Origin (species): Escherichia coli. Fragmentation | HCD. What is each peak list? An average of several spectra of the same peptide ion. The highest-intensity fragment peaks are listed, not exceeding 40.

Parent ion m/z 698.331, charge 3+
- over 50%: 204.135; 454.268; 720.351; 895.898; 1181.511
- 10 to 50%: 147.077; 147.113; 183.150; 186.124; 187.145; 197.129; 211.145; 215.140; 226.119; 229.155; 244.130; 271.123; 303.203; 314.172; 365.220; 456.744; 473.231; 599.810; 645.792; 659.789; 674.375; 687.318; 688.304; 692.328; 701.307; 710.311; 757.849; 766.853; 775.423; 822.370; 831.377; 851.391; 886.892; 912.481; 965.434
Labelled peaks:
ion	m/z
y1	147.113
y2	204.135
y3	303.203
y6	674.375
y7	775.423
y8	912.481
y8^2+	456.744
y12^2+	687.318
b6	720.351
b7	851.391
b8	965.434
b10	1181.511
b11^2+	659.789
b12^2+	710.311
b13^2+	766.853
b14^2+	831.377
b15^2+	895.898
y2-H2O	186.124
b2-NH3	271.123
b12-H2O^2+	701.307
b13-H2O^2+	757.849
b14-H2O^2+	822.370
b15-H2O^2+	886.892
p-H2O^3+	692.328
internal-TL-CO	187.145
internal-TL-H2O	197.129
internal-TL	215.140
internal-TLEE	473.231
Peptide candidates:
#1 MRFGIDMNTDHTLEEVGK, 0.99
Formula: C88H141N25O30S2; Share of listed intensity explained: 72%; Bonds covered: 11 of 17; Order taken from the database: M1-D6, T9-D10